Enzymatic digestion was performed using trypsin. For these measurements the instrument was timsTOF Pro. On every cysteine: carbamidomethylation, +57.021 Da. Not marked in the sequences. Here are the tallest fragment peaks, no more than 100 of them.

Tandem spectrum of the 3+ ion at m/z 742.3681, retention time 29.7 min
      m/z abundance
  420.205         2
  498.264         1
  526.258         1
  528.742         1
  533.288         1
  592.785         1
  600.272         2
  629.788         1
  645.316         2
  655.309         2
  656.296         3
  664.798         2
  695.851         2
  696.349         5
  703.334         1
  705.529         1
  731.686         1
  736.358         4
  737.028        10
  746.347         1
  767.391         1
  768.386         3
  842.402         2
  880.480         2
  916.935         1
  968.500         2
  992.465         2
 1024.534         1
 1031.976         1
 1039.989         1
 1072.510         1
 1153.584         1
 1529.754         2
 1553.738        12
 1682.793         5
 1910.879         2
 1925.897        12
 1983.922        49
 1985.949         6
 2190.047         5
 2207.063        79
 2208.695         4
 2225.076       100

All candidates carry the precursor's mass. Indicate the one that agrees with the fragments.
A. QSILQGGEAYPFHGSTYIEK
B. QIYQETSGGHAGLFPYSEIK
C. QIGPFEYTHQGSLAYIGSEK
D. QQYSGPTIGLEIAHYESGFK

C = QIGPFEYTHQGSLAYIGSEK.

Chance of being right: 99%
Peaks accounted for: {"420.205": "y4+", "533.288": "y5+", "696.349": "y6+", "767.391": "y7+", "880.480": "y8+", "1024.534": "y10+", "645.316": "y12++", "695.851": "y13++", "1553.738": "y14+", "1682.793": "y15+", "1983.922": "y18+", "992.465": "y18++", "629.788": "b11++", "1529.754": "b14+", "1039.989": "b19++", "768.386": "y14-H2O++", "526.258": "b5-NH3+", "655.309": "b6-NH3+", "528.742": "b9-NH3++", "664.798": "b12-NH3++", "736.358": "precursor-H2O+++", "2225.076": "precursor+"}